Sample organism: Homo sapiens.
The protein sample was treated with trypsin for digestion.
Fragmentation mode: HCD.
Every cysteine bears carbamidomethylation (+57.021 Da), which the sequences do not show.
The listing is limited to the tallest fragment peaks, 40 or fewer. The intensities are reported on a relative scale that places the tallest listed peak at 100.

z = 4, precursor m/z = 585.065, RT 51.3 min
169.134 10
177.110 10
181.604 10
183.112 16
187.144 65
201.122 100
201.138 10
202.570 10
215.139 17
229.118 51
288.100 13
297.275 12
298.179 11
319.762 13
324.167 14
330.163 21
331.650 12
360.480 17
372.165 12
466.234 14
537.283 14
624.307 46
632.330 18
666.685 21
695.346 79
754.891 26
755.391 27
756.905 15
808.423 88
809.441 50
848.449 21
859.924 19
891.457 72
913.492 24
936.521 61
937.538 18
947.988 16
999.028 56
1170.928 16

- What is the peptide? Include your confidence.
  IDITLSSVKCFHKLASAYGAR (secure)

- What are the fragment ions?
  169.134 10 none
177.110 10 none
181.604 10 none
183.112 16 none
187.144 65 internal IT-CO
201.122 100 a2
201.138 10 none
202.570 10 none
215.139 17 internal IT
229.118 51 b2
288.100 13 none
297.275 12 none
298.179 11 none
319.762 13 none
324.167 14 none
330.163 21 internal DIT
331.650 12 none
360.480 17 none
372.165 12 none
466.234 14 y4
537.283 14 y5
624.307 46 y6
632.330 18 y17^3
666.685 21 none
695.346 79 y7
754.891 26 y13^2
755.391 27 y13^2+i
756.905 15 b13-NH3^2
808.423 88 y8
809.441 50 none
848.449 21 none
859.924 19 none
891.457 72 y16^2
913.492 24 none
936.521 61 y9
937.538 18 none
947.988 16 y17^2
999.028 56 none
1170.928 16 none

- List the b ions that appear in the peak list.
  b2.

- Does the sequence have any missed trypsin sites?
  missed=2; after K9 and K13.

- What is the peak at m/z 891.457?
  m/z 891.457 is labelled y16^2, which refers to the last 16 residues (SSVKCFHKLASAYGAR), charge 2+.